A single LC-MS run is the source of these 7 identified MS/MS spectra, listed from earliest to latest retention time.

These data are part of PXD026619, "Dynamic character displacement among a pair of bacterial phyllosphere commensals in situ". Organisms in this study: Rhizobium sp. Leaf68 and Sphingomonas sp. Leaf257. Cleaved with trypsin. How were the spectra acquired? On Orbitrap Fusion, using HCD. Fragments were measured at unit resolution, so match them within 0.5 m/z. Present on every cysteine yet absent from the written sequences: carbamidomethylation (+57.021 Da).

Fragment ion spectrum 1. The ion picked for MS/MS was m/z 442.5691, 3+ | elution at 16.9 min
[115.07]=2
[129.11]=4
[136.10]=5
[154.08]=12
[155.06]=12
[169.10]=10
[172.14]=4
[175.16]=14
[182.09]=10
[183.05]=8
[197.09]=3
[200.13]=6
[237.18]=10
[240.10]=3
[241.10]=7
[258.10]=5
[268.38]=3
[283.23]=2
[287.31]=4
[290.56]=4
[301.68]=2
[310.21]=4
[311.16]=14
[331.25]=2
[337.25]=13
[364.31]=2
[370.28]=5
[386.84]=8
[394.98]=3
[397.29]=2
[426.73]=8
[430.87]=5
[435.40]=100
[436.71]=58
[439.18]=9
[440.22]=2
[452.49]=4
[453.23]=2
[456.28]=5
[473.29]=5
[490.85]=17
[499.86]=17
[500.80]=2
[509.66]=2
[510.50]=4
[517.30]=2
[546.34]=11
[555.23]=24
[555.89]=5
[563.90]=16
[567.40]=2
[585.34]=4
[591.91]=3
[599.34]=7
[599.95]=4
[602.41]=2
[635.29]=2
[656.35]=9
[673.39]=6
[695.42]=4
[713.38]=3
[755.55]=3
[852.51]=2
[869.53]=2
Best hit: QAQEPVAEAARR (confidence 99%)
Peak identities:
[115.07]=2 = ?
[129.11]=4 = ?
[136.10]=5 = ?
[154.08]=12 = ?
[155.06]=12 = ?
[169.10]=10 = ?
[172.14]=4 = a2
[175.16]=14 = y1
[182.09]=10 = b2-H2O
[183.05]=8 = ?
[197.09]=3 = ?
[200.13]=6 = b2
[237.18]=10 = y4++
[240.10]=3 = ?
[241.10]=7 = ?
[258.10]=5 = ?
[268.38]=3 = ?
[283.23]=2 = ?
[287.31]=4 = ?
[290.56]=4 = ?
[301.68]=2 = ?
[310.21]=4 = b3-H2O
[311.16]=14 = b3-NH3
[331.25]=2 = y2
[337.25]=13 = y6++
[364.31]=2 = ?
[370.28]=5 = ?
[386.84]=8 = y7++
[394.98]=3 = ?
[397.29]=2 = ?
[426.73]=8 = ?
[430.87]=5 = ?
[435.40]=100 = y8++
[436.71]=58 = prec-H2O+++
[439.18]=9 = b4-H2O
[440.22]=2 = ?
[452.49]=4 = ?
[453.23]=2 = ?
[456.28]=5 = y4-NH3
[473.29]=5 = y4
[490.85]=17 = y9-H2O++
[499.86]=17 = y9++
[500.80]=2 = ?
[509.66]=2 = ?
[510.50]=4 = ?
[517.30]=2 = ?
[546.34]=11 = ?
[555.23]=24 = ?
[555.89]=5 = ?
[563.90]=16 = y10++
[567.40]=2 = ?
[585.34]=4 = y5-NH3
[591.91]=3 = ?
[599.34]=7 = y11++
[599.95]=4 = ?
[602.41]=2 = ?
[635.29]=2 = b6-H2O
[656.35]=9 = y6-NH3
[673.39]=6 = y6
[695.42]=4 = ?
[713.38]=3 = ?
[755.55]=3 = ?
[852.51]=2 = ?
[869.53]=2 = y8

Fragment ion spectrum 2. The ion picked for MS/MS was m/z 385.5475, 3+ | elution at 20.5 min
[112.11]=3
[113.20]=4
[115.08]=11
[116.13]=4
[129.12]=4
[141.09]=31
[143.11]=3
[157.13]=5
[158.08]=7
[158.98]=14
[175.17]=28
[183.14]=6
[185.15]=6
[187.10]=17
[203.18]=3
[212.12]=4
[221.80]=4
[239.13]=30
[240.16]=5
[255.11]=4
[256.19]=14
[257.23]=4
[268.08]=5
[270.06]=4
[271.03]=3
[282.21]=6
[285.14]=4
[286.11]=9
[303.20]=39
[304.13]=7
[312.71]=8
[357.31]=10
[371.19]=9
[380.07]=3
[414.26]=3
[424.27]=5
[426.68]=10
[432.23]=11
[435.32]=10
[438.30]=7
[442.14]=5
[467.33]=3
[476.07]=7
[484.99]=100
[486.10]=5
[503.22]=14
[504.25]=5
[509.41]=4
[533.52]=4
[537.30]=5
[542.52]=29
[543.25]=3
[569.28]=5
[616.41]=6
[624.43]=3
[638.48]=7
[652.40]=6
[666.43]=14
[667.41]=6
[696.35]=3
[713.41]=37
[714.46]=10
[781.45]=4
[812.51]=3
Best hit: ADVRPLAEQR (confidence 99%)
Peak identities:
[112.11]=3 = ?
[113.20]=4 = ?
[115.08]=11 = ?
[116.13]=4 = ?
[129.12]=4 = ?
[141.09]=31 = ?
[143.11]=3 = ?
[157.13]=5 = y1-H2O
[158.08]=7 = y1-NH3
[158.98]=14 = ?
[175.17]=28 = y1
[183.14]=6 = ?
[185.15]=6 = ?
[187.10]=17 = b2
[203.18]=3 = ?
[212.12]=4 = ?
[221.80]=4 = ?
[239.13]=30 = ?
[240.16]=5 = ?
[255.11]=4 = ?
[256.19]=14 = ?
[257.23]=4 = ?
[268.08]=5 = ?
[270.06]=4 = ?
[271.03]=3 = ?
[282.21]=6 = ?
[285.14]=4 = ?
[286.11]=9 = b3
[303.20]=39 = y2
[304.13]=7 = ?
[312.71]=8 = ?
[357.31]=10 = y6++
[371.19]=9 = ?
[380.07]=3 = ?
[414.26]=3 = ?
[424.27]=5 = b4-H2O
[426.68]=10 = ?
[432.23]=11 = y3
[435.32]=10 = y7++
[438.30]=7 = ?
[442.14]=5 = ?
[467.33]=3 = ?
[476.07]=7 = ?
[484.99]=100 = y8++
[486.10]=5 = ?
[503.22]=14 = y4
[504.25]=5 = y4 13C
[509.41]=4 = ?
[533.52]=4 = ?
[537.30]=5 = ?
[542.52]=29 = y9++
[543.25]=3 = ?
[569.28]=5 = ?
[616.41]=6 = y5
[624.43]=3 = ?
[638.48]=7 = ?
[652.40]=6 = b6
[666.43]=14 = ?
[667.41]=6 = ?
[696.35]=3 = ?
[713.41]=37 = y6
[714.46]=10 = y6 13C
[781.45]=4 = ?
[812.51]=3 = ?

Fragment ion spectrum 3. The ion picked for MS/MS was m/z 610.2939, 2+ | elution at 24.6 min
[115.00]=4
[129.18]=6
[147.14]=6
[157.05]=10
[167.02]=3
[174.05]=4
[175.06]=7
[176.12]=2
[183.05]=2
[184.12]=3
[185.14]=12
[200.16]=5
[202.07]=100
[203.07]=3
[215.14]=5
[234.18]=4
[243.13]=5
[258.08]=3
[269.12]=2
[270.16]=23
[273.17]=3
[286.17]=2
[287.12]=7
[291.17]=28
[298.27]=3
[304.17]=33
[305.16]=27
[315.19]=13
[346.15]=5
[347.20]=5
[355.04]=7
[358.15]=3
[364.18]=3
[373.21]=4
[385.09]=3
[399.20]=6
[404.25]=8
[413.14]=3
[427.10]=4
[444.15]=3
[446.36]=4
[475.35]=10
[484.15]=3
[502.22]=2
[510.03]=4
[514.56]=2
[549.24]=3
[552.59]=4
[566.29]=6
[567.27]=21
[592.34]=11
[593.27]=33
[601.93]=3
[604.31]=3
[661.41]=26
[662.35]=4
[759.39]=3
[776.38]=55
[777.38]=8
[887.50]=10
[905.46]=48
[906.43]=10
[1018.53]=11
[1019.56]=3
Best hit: SNIEDGEAIGSK (confidence 99%)
Peak identities:
[115.00]=4 = ?
[129.18]=6 = y1-H2O
[147.14]=6 = y1
[157.05]=10 = ?
[167.02]=3 = ?
[174.05]=4 = a2
[175.06]=7 = ?
[176.12]=2 = ?
[183.05]=2 = ?
[184.12]=3 = b2-H2O
[185.14]=12 = b2-NH3
[200.16]=5 = ?
[202.07]=100 = b2
[203.07]=3 = ?
[215.14]=5 = ?
[234.18]=4 = y2
[243.13]=5 = ?
[258.08]=3 = ?
[269.12]=2 = ?
[270.16]=23 = ?
[273.17]=3 = y3-H2O
[286.17]=2 = ?
[287.12]=7 = a3
[291.17]=28 = y3
[298.27]=3 = b3-NH3
[304.17]=33 = ?
[305.16]=27 = ?
[315.19]=13 = b3
[346.15]=5 = ?
[347.20]=5 = ?
[355.04]=7 = ?
[358.15]=3 = ?
[364.18]=3 = ?
[373.21]=4 = ?
[385.09]=3 = ?
[399.20]=6 = ?
[404.25]=8 = y4
[413.14]=3 = ?
[427.10]=4 = b4-NH3
[444.15]=3 = b4
[446.36]=4 = ?
[475.35]=10 = y5
[484.15]=3 = ?
[502.22]=2 = ?
[510.03]=4 = ?
[514.56]=2 = ?
[549.24]=3 = ?
[552.59]=4 = ?
[566.29]=6 = ?
[567.27]=21 = y11++
[592.34]=11 = ?
[593.27]=33 = ?
[601.93]=3 = ?
[604.31]=3 = y6
[661.41]=26 = y7
[662.35]=4 = y7 13C
[759.39]=3 = y8-NH3
[776.38]=55 = y8
[777.38]=8 = y8 13C
[887.50]=10 = y9-H2O
[905.46]=48 = y9
[906.43]=10 = y9 13C
[1018.53]=11 = y10
[1019.56]=3 = y10 13C

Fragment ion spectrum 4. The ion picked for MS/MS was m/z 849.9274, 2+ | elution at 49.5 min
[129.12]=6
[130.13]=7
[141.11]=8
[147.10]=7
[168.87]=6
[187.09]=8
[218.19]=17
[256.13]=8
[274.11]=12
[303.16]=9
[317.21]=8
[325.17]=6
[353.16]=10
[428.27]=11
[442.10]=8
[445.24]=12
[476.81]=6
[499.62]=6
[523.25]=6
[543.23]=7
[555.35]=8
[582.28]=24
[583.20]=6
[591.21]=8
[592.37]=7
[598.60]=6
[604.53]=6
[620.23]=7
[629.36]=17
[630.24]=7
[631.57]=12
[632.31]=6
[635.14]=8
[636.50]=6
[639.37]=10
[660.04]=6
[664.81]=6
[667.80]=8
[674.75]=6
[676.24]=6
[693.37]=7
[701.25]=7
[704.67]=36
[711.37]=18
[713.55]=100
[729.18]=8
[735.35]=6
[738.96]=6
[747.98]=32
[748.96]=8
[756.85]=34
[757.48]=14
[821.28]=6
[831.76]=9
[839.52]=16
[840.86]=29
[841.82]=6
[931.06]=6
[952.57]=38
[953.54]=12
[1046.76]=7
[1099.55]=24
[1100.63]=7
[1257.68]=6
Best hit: ADSPAGTFLQEHQVAK (confidence 99%)
Peak identities:
[129.12]=6 = y1-H2O
[130.13]=7 = y1-NH3
[141.11]=8 = ?
[147.10]=7 = y1
[168.87]=6 = ?
[187.09]=8 = b2
[218.19]=17 = y2
[256.13]=8 = b3-H2O
[274.11]=12 = b3
[303.16]=9 = ?
[317.21]=8 = y3
[325.17]=6 = ?
[353.16]=10 = b4-H2O
[428.27]=11 = y4-NH3
[442.10]=8 = b5
[445.24]=12 = y4
[476.81]=6 = y8++
[499.62]=6 = ?
[523.25]=6 = ?
[543.23]=7 = ?
[555.35]=8 = ?
[582.28]=24 = b7-H2O or y5
[583.20]=6 = ?
[591.21]=8 = ?
[592.37]=7 = ?
[598.60]=6 = ?
[604.53]=6 = ?
[620.23]=7 = ?
[629.36]=17 = y11++
[630.24]=7 = ?
[631.57]=12 = ?
[632.31]=6 = ?
[635.14]=8 = ?
[636.50]=6 = ?
[639.37]=10 = ?
[660.04]=6 = ?
[664.81]=6 = y12++
[667.80]=8 = ?
[674.75]=6 = ?
[676.24]=6 = ?
[693.37]=7 = y6-H2O
[701.25]=7 = ?
[704.67]=36 = y13-H2O++
[711.37]=18 = y6
[713.55]=100 = y13++
[729.18]=8 = ?
[735.35]=6 = ?
[738.96]=6 = ?
[747.98]=32 = y14-H2O++
[748.96]=8 = ?
[756.85]=34 = y14++
[757.48]=14 = ?
[821.28]=6 = ?
[831.76]=9 = ?
[839.52]=16 = y7
[840.86]=29 = prec-H2O++
[841.82]=6 = ?
[931.06]=6 = ?
[952.57]=38 = y8
[953.54]=12 = y8 13C
[1046.76]=7 = ?
[1099.55]=24 = y9
[1100.63]=7 = ?
[1257.68]=6 = y11

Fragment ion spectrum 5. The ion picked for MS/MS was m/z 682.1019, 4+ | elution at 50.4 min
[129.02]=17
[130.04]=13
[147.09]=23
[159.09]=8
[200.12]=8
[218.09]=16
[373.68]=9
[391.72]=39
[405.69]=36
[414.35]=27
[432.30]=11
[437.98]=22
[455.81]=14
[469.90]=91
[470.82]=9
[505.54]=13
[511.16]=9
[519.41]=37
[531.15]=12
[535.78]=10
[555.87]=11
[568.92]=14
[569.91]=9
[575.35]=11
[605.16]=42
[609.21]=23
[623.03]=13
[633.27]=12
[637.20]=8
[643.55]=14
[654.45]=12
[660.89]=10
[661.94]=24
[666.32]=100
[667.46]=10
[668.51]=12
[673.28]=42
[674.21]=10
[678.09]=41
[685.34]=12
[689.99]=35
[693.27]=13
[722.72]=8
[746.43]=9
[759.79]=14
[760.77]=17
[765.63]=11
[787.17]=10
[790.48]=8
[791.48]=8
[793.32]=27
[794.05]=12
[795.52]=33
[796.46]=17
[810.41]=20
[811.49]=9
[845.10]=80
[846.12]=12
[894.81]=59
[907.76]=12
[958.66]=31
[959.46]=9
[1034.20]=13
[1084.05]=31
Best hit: RLM[+15.9949]QAGHQVVAWDRSDEAVQTLAK (confidence 99%)
Peak identities:
[129.02]=17 = a1 or y1-H2O
[130.04]=13 = ?
[147.09]=23 = y1
[159.09]=8 = immonium W
[200.12]=8 = ?
[218.09]=16 = y2
[373.68]=9 = ?
[391.72]=39 = ?
[405.69]=36 = b7++
[414.35]=27 = ?
[432.30]=11 = y4
[437.98]=22 = ?
[455.81]=14 = ?
[469.90]=91 = b8++
[470.82]=9 = ?
[505.54]=13 = ?
[511.16]=9 = ?
[519.41]=37 = b9++
[531.15]=12 = ?
[535.78]=10 = ?
[555.87]=11 = b14+++
[568.92]=14 = b10++
[569.91]=9 = ?
[575.35]=11 = ?
[605.16]=42 = ?
[609.21]=23 = ?
[623.03]=13 = ?
[633.27]=12 = ?
[637.20]=8 = ?
[643.55]=14 = ?
[654.45]=12 = ?
[660.89]=10 = ?
[661.94]=24 = ?
[666.32]=100 = ?
[667.46]=10 = ?
[668.51]=12 = ?
[673.28]=42 = b6
[674.21]=10 = b6 13C
[678.09]=41 = ?
[685.34]=12 = ?
[689.99]=35 = b18+++
[693.27]=13 = ?
[722.72]=8 = b19+++
[746.43]=9 = ?
[759.79]=14 = ?
[760.77]=17 = ?
[765.63]=11 = b20+++
[787.17]=10 = ?
[790.48]=8 = ?
[791.48]=8 = ?
[793.32]=27 = b7-NH3 or b21-H2O+++
[794.05]=12 = ?
[795.52]=33 = y14++
[796.46]=17 = ?
[810.41]=20 = b7
[811.49]=9 = b7 13C
[845.10]=80 = y15++
[846.12]=12 = ?
[894.81]=59 = y16++
[907.76]=12 = ?
[958.66]=31 = y17++
[959.46]=9 = ?
[1034.20]=13 = b18++
[1084.05]=31 = ?

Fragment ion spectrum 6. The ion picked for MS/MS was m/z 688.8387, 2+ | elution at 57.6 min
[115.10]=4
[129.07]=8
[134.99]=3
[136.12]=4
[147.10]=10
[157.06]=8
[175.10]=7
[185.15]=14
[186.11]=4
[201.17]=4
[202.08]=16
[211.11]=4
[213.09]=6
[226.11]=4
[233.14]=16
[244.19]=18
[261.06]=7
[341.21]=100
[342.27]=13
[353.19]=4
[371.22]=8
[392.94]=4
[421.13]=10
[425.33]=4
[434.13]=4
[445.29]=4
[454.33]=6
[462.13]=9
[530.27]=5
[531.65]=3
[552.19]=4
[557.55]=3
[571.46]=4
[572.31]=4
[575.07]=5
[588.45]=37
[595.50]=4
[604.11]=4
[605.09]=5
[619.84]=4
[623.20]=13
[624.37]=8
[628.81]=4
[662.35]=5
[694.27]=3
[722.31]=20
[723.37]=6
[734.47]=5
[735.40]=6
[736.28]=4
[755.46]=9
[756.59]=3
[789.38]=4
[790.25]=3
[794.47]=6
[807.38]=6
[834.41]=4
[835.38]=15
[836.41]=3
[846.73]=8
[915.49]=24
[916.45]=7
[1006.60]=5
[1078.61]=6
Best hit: SNPYCMAVIPPK (confidence 99%)
Peak identities:
[115.10]=4 = ?
[129.07]=8 = y1-H2O
[134.99]=3 = ?
[136.12]=4 = immonium Y
[147.10]=10 = y1
[157.06]=8 = ?
[175.10]=7 = ?
[185.15]=14 = b2-NH3
[186.11]=4 = ?
[201.17]=4 = ?
[202.08]=16 = b2
[211.11]=4 = ?
[213.09]=6 = ?
[226.11]=4 = y2-H2O
[233.14]=16 = ?
[244.19]=18 = y2
[261.06]=7 = ?
[341.21]=100 = y3
[342.27]=13 = ?
[353.19]=4 = ?
[371.22]=8 = ?
[392.94]=4 = ?
[421.13]=10 = ?
[425.33]=4 = ?
[434.13]=4 = a4
[445.29]=4 = b4-NH3
[454.33]=6 = y4
[462.13]=9 = b4
[530.27]=5 = ?
[531.65]=3 = ?
[552.19]=4 = ?
[557.55]=3 = ?
[571.46]=4 = ?
[572.31]=4 = ?
[575.07]=5 = ?
[588.45]=37 = y10++
[595.50]=4 = ?
[604.11]=4 = ?
[605.09]=5 = ?
[619.84]=4 = ?
[623.20]=13 = ?
[624.37]=8 = ?
[628.81]=4 = ?
[662.35]=5 = ?
[694.27]=3 = ?
[722.31]=20 = ?
[723.37]=6 = ?
[734.47]=5 = ?
[735.40]=6 = ?
[736.28]=4 = ?
[755.46]=9 = y7
[756.59]=3 = y7 13C
[789.38]=4 = ?
[790.25]=3 = ?
[794.47]=6 = ?
[807.38]=6 = ?
[834.41]=4 = ?
[835.38]=15 = ?
[836.41]=3 = ?
[846.73]=8 = ?
[915.49]=24 = y8
[916.45]=7 = y8 13C
[1006.60]=5 = ?
[1078.61]=6 = y9

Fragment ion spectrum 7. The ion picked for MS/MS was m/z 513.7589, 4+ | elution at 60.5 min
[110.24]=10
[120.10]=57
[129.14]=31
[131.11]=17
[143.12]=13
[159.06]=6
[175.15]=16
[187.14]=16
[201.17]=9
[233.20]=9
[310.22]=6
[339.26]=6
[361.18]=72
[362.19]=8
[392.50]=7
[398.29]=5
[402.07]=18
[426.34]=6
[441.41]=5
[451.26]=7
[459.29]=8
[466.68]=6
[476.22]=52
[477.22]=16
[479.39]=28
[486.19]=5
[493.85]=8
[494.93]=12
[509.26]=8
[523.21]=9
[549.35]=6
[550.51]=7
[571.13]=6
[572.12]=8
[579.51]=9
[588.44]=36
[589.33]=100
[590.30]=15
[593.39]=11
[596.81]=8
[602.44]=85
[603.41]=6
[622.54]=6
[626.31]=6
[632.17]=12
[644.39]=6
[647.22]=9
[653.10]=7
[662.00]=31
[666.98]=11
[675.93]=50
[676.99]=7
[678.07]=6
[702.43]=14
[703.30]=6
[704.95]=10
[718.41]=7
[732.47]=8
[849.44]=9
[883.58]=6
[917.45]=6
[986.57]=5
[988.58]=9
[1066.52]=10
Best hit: SAKDLEDGHLHFILDGER (confidence 99%)
Peak identities:
[110.24]=10 = immonium H
[120.10]=57 = immonium F
[129.14]=31 = ?
[131.11]=17 = a2
[143.12]=13 = ?
[159.06]=6 = b2
[175.15]=16 = y1
[187.14]=16 = ?
[201.17]=9 = ?
[233.20]=9 = ?
[310.22]=6 = ?
[339.26]=6 = ?
[361.18]=72 = y3
[362.19]=8 = y3 13C
[392.50]=7 = ?
[398.29]=5 = ?
[402.07]=18 = b4 or b11+++
[426.34]=6 = ?
[441.41]=5 = ?
[451.26]=7 = ?
[459.29]=8 = ?
[466.68]=6 = ?
[476.22]=52 = y4
[477.22]=16 = ?
[479.39]=28 = ?
[486.19]=5 = ?
[493.85]=8 = y8++
[494.93]=12 = ?
[509.26]=8 = ?
[523.21]=9 = ?
[549.35]=6 = ?
[550.51]=7 = y9++
[571.13]=6 = ?
[572.12]=8 = ?
[579.51]=9 = ?
[588.44]=36 = ?
[589.33]=100 = y5
[590.30]=15 = y5 13C
[593.39]=11 = b11-H2O++
[596.81]=8 = ?
[602.44]=85 = b11++
[603.41]=6 = ?
[622.54]=6 = ?
[626.31]=6 = ?
[632.17]=12 = y16+++
[644.39]=6 = b6
[647.22]=9 = y11++
[653.10]=7 = ?
[662.00]=31 = ?
[666.98]=11 = b12-H2O++
[675.93]=50 = b12++
[676.99]=7 = ?
[678.07]=6 = ?
[702.43]=14 = y6
[703.30]=6 = y6 13C
[704.95]=10 = y12++
[718.41]=7 = ?
[732.47]=8 = b13++
[849.44]=9 = y7
[883.58]=6 = y15++
[917.45]=6 = ?
[986.57]=5 = y8
[988.58]=9 = ?
[1066.52]=10 = b10